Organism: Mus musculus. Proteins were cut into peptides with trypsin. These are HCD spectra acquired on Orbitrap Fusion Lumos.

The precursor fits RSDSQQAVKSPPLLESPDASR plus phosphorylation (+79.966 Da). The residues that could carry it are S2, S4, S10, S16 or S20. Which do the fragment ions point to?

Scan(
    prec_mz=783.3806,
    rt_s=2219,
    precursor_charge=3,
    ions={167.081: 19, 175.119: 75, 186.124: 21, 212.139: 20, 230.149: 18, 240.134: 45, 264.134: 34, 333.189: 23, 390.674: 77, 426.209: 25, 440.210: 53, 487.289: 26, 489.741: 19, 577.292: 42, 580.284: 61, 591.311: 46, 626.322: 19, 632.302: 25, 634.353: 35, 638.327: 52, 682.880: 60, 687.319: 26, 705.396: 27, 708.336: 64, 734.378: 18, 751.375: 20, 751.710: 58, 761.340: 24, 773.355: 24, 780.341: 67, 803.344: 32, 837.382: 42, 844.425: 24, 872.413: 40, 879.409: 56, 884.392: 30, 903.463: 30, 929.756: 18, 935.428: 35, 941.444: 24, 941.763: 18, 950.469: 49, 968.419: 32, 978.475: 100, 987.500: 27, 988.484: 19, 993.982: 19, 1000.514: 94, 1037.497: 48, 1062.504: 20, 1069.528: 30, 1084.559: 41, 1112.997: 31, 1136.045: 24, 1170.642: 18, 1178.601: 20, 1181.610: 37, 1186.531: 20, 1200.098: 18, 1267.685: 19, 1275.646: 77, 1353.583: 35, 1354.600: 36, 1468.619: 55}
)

Modification at S10 explains b7 at 773.355, b8 at 872.413 and b9 at 1000.514; modification at S4 does not. The ions y11(2+) at 591.311, y10 at 1084.559 and y11 at 1181.610 fit S10 and not S16. b7 at 773.355, b8 at 872.413 and b9 at 1000.514 can be explained by S10 but not by S2. Localized to S10: RSDSQQAVKS[Phospho]PPLLESPDASR.

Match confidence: 99%
Matched peaks: b9 at 1000.51, y1 at 175.12, y11(2+) at 591.31, y10 at 1084.56, b8 at 872.41, y11 at 1181.61, y5-H2O(2+) at 264.13, b10-H3PO4 at 1069.53, y9 at 987.50, y6 at 632.30, y7 at 761.34, a8 at 844.43, b7 at 773.36, y3 at 333.19